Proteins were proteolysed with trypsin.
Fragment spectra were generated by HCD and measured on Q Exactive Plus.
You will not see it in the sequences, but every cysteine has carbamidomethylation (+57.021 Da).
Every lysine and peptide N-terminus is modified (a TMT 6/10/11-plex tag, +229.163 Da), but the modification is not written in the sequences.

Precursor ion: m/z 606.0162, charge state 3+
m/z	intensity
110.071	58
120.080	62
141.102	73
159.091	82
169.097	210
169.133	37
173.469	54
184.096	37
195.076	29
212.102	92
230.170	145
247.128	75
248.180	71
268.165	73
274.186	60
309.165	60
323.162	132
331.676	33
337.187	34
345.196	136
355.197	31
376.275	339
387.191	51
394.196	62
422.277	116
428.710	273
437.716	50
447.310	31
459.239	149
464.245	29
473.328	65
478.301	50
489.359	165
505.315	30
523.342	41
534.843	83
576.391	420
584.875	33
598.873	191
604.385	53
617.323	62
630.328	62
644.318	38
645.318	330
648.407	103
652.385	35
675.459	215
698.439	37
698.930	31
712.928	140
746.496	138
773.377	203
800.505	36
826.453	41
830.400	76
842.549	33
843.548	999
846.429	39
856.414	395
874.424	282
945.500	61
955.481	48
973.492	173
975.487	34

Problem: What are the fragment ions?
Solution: internal PA-CO (141.102), immonium W (159.091), internal PA (169.097), tag ion (230.170), internal VPA (268.165), b1 (345.196), internal PAVS (355.197), y1 (376.275), y6^2 (422.277), b3 (459.239), y2 (489.359), y3 (576.391), a4 (617.323), b4 (645.318), y4 (675.459), y5 (746.496), b5 (773.377), y6 (843.548), a6 (846.429), b6-H2O (856.414), b6 (874.424), a7 (945.500), b7-H2O (955.481), b7 (973.492)

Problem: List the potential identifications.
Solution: N[+0.9840]GGWQTVPAVSLK, 99%